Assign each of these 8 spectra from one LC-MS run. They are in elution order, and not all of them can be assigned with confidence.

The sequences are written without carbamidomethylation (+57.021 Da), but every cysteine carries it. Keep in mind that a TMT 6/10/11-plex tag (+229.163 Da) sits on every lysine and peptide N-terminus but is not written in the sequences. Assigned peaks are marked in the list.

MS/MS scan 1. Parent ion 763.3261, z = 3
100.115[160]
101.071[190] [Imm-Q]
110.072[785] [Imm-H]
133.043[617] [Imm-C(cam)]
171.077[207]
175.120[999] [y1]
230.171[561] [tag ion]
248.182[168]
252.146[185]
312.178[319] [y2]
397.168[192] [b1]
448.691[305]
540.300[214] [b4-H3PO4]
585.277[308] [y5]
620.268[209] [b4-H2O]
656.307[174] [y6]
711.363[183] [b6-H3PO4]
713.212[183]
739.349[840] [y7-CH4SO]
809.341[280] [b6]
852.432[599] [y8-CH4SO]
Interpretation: S[Phospho]GPSGNSCTSQLM[Oxidation]ASGEHR [0.70] / SGPS[Phospho]GNSCTSQLM[Oxidation]ASGEHR [0.20]
The doubt is over which residue is modified.

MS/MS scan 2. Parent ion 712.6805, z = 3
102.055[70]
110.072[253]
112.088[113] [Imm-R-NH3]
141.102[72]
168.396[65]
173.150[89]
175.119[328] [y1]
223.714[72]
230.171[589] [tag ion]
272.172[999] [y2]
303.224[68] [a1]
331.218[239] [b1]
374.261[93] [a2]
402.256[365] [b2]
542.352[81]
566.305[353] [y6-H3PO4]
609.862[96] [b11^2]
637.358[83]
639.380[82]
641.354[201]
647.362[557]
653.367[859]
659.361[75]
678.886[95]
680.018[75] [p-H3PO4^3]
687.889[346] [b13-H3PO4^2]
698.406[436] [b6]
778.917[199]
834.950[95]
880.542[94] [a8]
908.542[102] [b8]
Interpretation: TAPAAGPLPGRSS[Phospho]PAGS[Phospho]PR [0.90] / TAPAAGPLPGRS[Phospho]SPAGS[Phospho]PR [0.10]
The doubt is over which residue is modified.
Formula: C82[13C]4H145N26[15N]O32P2
Precursor mass error: +3.2 ppm
Residues the ladder does not order: P3-G6, P7-L8, P9-R11, S12-S17

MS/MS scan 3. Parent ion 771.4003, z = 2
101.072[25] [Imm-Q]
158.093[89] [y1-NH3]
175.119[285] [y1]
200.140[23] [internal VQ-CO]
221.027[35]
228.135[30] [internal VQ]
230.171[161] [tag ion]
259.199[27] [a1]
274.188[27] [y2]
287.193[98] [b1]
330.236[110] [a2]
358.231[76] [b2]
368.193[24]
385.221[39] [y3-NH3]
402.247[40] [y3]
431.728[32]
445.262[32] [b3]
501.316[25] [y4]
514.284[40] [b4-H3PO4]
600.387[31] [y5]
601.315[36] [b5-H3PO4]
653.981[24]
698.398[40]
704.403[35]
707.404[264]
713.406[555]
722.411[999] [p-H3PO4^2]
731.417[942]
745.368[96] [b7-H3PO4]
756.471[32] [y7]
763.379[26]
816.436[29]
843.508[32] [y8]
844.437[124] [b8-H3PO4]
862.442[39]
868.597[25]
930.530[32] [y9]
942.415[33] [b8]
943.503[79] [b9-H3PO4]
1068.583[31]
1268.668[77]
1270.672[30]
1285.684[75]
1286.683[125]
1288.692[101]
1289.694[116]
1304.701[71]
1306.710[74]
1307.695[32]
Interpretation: GASS[Phospho]SSGVVVQVR [0.90] / GASSS[Phospho]SGVVVQVR [0.05]
The doubt is over which residue is modified.
Formula: C58[13C]4H110N18[15N]O24P
Precursor mass error: +3.1 ppm
Residues the ladder does not order: G7-V8

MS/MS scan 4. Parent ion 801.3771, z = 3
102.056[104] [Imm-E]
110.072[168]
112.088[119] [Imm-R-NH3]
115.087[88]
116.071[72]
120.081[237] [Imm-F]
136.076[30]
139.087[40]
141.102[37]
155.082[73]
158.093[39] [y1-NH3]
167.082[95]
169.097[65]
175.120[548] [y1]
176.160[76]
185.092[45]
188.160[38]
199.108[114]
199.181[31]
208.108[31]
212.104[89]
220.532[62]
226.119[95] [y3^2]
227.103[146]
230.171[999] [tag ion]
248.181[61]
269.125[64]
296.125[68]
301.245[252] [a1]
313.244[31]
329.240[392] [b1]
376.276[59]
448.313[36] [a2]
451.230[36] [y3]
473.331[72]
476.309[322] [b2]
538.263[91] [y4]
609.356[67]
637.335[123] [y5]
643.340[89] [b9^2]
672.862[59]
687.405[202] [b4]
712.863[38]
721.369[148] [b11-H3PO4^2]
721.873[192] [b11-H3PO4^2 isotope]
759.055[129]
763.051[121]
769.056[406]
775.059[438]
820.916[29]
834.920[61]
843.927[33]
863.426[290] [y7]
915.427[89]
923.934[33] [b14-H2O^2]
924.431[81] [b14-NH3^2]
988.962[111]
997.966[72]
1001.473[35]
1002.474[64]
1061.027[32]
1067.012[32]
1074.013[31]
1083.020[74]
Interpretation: VFPNPESERSS[Phospho]PEVSFER [0.80] / VFPNPESERS[Phospho]SPEVSFER [0.15]
The doubt is over which residue is modified.

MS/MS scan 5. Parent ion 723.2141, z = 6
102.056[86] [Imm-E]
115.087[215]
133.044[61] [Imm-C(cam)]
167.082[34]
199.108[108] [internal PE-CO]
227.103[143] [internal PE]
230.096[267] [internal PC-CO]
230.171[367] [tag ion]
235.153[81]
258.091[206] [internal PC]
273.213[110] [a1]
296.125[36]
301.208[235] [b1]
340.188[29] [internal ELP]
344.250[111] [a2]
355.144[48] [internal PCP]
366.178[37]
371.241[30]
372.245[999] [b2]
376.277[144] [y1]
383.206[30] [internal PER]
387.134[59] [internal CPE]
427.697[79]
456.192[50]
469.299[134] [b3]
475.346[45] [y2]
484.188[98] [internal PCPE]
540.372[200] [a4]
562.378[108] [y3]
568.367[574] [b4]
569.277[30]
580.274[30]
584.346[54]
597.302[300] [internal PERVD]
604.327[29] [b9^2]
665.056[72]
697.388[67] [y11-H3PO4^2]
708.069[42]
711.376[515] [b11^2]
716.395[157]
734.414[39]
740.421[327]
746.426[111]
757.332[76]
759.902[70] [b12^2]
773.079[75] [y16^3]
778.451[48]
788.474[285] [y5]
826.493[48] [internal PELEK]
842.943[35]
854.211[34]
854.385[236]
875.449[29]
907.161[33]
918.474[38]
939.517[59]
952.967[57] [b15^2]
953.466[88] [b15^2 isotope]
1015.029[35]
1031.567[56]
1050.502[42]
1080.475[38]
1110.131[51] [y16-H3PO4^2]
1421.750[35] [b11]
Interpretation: AAPVPCPERVDPPCELPELEKPERGPS[Phospho]PESVK [0.90]
Formula: C178[13C]12H309N45[15N]3O60PS2
Precursor mass error: +7.2 ppm
Residues the ladder does not order: P5-R9, V10-D11, P13-E15, P17-S27, P28-E29

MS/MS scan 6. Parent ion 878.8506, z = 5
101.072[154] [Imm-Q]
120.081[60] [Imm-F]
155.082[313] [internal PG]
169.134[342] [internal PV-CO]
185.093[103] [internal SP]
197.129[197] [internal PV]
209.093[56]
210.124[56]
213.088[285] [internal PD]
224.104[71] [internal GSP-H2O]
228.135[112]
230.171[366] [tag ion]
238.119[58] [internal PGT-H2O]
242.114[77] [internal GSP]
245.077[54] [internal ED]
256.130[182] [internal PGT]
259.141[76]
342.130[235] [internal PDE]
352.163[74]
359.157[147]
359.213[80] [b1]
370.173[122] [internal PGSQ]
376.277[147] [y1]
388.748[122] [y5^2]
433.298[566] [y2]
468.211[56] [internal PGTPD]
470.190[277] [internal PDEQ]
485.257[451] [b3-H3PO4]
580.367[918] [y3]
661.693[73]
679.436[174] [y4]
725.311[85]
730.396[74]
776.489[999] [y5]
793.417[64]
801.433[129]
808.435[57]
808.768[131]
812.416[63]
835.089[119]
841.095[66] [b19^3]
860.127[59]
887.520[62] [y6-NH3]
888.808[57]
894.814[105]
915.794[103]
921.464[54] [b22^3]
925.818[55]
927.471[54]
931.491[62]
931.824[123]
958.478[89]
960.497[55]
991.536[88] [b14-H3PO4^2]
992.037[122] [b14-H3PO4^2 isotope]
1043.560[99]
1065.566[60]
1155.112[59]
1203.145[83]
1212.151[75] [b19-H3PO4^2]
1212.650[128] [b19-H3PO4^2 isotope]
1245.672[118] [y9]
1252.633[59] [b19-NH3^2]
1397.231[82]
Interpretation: EGS[Phospho]PLKEESLAREDSPLGSPGSQPGTPDEQPVFGK [0.85]
Formula: C179[13C]12H305N45[15N]3O67P
Precursor mass error: +4.1 ppm
Residues the ladder does not order: G2-S19, P20-S22, Q23-T26, P27-Q30

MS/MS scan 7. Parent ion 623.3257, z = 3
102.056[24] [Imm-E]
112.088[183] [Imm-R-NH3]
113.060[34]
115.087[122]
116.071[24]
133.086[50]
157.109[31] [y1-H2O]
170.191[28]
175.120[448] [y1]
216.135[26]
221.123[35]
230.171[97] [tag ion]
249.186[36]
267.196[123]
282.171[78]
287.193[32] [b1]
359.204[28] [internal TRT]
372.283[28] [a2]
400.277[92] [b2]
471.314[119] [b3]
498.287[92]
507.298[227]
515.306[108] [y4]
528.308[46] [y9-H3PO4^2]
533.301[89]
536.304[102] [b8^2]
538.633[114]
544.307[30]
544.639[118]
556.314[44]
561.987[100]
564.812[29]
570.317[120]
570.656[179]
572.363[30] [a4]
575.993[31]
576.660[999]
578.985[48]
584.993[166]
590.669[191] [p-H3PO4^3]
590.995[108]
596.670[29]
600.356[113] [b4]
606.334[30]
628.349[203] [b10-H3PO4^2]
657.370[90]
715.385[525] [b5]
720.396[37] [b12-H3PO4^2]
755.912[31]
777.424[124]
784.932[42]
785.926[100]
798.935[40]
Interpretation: GLAEDVTRTT[Phospho]PSRR [0.75] / GLAEDVT[Phospho]RTTPSRR [0.15] / GLAEDVTRT[Phospho]TPSRR [0.10]
The doubt is over which residue is modified.

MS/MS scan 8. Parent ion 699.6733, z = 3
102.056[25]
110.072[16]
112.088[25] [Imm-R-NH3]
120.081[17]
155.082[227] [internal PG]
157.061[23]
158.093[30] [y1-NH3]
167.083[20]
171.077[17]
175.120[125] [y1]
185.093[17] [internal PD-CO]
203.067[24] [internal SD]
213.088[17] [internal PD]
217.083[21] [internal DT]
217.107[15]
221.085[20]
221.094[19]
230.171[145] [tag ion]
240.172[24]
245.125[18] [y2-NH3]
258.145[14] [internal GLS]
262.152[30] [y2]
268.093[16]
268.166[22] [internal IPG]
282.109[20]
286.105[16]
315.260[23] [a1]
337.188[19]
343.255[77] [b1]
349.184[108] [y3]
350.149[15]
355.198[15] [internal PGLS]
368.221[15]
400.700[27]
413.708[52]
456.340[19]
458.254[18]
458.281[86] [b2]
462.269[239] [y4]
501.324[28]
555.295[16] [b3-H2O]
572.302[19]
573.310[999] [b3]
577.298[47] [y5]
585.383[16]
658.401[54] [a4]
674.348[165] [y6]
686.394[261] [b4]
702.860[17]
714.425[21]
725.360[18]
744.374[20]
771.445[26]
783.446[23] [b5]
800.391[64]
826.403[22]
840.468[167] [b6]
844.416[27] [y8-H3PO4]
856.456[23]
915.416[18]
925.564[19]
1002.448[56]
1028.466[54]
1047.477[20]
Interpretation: IDDIPGLSDTS[Phospho]PDLSSR [0.75] / IDDIPGLSDT[Phospho]SPDLSSR [0.15] / IDDIPGLS[Phospho]DTSPDLSSR [0.10]
The doubt is over which residue is modified.

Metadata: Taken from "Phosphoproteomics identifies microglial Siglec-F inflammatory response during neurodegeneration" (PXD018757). The sample material stems from Mus musculus. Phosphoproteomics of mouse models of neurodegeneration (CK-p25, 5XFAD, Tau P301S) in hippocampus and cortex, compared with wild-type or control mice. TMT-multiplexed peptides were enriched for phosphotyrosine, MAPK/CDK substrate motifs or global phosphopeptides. Conditions of this sample: method: TMT labelled, phosphopeptide enrichment, LC-MS/MS. Proteins were proteolysed with trypsin. The experiment used HCD for fragmentation.